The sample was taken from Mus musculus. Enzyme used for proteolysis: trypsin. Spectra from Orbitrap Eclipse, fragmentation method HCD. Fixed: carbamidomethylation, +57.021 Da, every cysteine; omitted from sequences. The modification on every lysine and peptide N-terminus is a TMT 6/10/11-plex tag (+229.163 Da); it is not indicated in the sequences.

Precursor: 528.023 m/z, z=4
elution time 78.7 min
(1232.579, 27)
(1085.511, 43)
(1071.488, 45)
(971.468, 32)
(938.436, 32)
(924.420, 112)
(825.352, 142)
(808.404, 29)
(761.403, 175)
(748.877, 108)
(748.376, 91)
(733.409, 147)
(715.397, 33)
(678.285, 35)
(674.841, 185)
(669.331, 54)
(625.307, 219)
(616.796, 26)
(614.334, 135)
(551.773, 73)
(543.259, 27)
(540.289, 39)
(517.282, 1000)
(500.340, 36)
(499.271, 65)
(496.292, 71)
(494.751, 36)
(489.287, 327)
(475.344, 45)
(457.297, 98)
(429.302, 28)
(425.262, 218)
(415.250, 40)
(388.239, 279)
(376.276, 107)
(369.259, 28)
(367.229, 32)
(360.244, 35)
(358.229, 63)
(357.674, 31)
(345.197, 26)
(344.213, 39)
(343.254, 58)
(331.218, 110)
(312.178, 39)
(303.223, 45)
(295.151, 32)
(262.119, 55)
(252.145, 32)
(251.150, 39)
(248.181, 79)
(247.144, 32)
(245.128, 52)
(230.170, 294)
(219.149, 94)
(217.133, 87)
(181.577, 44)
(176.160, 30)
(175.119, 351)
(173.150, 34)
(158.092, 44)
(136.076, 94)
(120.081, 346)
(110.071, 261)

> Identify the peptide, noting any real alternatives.
TGEPFVFNYREDLHR - very strong, 99%

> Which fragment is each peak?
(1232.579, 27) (y9-NH3)
(1085.511, 43) (y8-NH3)
(1071.488, 45) (unassigned)
(971.468, 32) (y7-NH3)
(938.436, 32) (unassigned)
(924.420, 112) (unassigned)
(825.352, 142) (unassigned)
(808.404, 29) (y6-NH3)
(761.403, 175) (b5)
(748.877, 108) (y11²⁺ M+1)
(748.376, 91) (y11²⁺)
(733.409, 147) (a5)
(715.397, 33) (unassigned)
(678.285, 35) (unassigned)
(674.841, 185) (y10²⁺)
(669.331, 54) (y5)
(625.307, 219) (y9²⁺)
(616.796, 26) (y9-NH3²⁺)
(614.334, 135) (b4)
(551.773, 73) (y8²⁺)
(543.259, 27) (y8-NH3²⁺)
(540.289, 39) (y4)
(517.282, 1000) (b3)
(500.340, 36) (unassigned)
(499.271, 65) (b3-H2O)
(496.292, 71) (unassigned)
(494.751, 36) (y7²⁺)
(489.287, 327) (a3)
(475.344, 45) (unassigned)
(457.297, 98) (unassigned)
(429.302, 28) (unassigned)
(425.262, 218) (y3)
(415.250, 40) (unassigned)
(388.239, 279) (b2)
(376.276, 107) (unassigned)
(369.259, 28) (unassigned)
(367.229, 32) (unassigned)
(360.244, 35) (a2)
(358.229, 63) (unassigned)
(357.674, 31) (unassigned)
(345.197, 26) (unassigned)
(344.213, 39) (unassigned)
(343.254, 58) (unassigned)
(331.218, 110) (b1)
(312.178, 39) (y2)
(303.223, 45) (a1)
(295.151, 32) (y2-NH3)
(262.119, 55) (internal-FN)
(252.145, 32) (unassigned)
(251.150, 39) (internal-LH)
(248.181, 79) (unassigned)
(247.144, 32) (internal-FV)
(245.128, 52) (internal-PF)
(230.170, 294) (cleaved tag)
(219.149, 94) (internal-FV-CO)
(217.133, 87) (internal-PF-CO)
(181.577, 44) (unassigned)
(176.160, 30) (unassigned)
(175.119, 351) (y1)
(173.150, 34) (unassigned)
(158.092, 44) (y1-NH3)
(136.076, 94) (imm(Y))
(120.081, 346) (imm(F))
(110.071, 261) (imm(H))

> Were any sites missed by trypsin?
1 in total, after R10.

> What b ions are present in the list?
b1, b2, b3, b4 and b5.

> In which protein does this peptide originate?
Cotranscriptional regulator ARB2A (Arb2a, Q3TNH5), residues 78 to 92; it is shared, with other genes numbering 1.

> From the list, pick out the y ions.
y1, y2, y3, y4, y5, y7, y8, y9, y10 and y11.